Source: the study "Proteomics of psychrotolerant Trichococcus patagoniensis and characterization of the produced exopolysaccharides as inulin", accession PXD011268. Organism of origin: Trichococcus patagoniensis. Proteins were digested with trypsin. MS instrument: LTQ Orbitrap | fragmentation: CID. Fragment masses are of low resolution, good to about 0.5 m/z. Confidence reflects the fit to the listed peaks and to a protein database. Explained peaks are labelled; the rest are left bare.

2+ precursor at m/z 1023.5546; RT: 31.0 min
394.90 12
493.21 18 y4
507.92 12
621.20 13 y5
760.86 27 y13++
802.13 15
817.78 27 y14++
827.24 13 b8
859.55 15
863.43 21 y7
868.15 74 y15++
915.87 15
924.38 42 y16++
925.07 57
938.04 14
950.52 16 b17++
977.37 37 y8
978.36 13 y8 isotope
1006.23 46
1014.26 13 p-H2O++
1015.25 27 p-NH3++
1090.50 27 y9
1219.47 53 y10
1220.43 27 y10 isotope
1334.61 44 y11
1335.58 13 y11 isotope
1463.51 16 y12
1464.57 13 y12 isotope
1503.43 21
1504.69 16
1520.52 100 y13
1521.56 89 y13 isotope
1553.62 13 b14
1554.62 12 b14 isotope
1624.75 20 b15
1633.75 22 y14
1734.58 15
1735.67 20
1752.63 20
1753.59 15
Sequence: VVLTIGEDELNNKQAQFK
Conf.: high
Alternative assignments: none found
Chemical formula: C90H148N24O30 | Calculated monoisotopic mass: 2045.0793 Da | Matched intensity: 73% | Bond coverage: 14 of 17 | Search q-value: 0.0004 | From protein: Histidine--tRNA ligase (hisS, A0A2T5IKC9) | Protein positions: 382-399 | Measured neutral mass: 2045.095 Da